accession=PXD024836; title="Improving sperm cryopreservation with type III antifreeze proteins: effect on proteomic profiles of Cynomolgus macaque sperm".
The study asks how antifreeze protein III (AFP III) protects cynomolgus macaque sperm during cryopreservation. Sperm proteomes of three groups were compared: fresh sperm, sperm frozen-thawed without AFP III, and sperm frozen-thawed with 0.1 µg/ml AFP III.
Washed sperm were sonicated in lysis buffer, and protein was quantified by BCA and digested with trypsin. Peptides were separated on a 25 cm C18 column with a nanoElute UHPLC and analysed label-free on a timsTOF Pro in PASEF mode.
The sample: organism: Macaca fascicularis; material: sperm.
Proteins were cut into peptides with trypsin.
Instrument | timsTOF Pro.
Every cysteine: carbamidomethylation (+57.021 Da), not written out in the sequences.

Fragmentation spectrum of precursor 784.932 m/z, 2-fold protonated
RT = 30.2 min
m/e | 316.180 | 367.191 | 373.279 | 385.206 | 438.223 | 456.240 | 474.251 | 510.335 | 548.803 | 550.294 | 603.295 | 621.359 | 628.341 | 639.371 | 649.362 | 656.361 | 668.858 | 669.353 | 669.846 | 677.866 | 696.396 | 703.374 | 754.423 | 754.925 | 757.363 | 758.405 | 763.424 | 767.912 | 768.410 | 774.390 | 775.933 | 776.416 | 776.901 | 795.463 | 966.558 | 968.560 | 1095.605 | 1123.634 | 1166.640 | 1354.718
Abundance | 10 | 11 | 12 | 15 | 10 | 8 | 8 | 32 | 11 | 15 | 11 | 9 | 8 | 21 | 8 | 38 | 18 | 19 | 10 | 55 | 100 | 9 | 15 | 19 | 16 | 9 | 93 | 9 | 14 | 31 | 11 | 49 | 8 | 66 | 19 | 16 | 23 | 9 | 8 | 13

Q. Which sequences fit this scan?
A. TLTSAEK[+43.0058]VGEHILK
Reliability: 90%

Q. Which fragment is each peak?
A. 373.28 -> y3 | 510.34 -> y4 | 639.37 -> y5 | 696.40 -> y6 | 795.46 -> y7 | 966.56 -> y8 | 1095.61 -> y9 | 1166.64 -> y10 | 1354.72 -> y12 | 677.87 -> y12²⁺ | 316.18 -> b3 | 474.25 -> b5 | 603.30 -> b6 | 774.39 -> b7 | 621.36 -> y5-H2O | 668.86 -> y12-H2O²⁺ | 669.35 -> y12-NH3²⁺ | 385.21 -> b4-H2O | 456.24 -> b5-H2O | 757.36 -> b7-NH3 | 776.42 -> prec-NH3²⁺

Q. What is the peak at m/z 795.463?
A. That peak, m/z 795.463, is y7: the last 7 residues (VGEHILK), charge 1+.

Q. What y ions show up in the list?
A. y3, y4, y5, y6, y7, y8, y9, y10 and y12.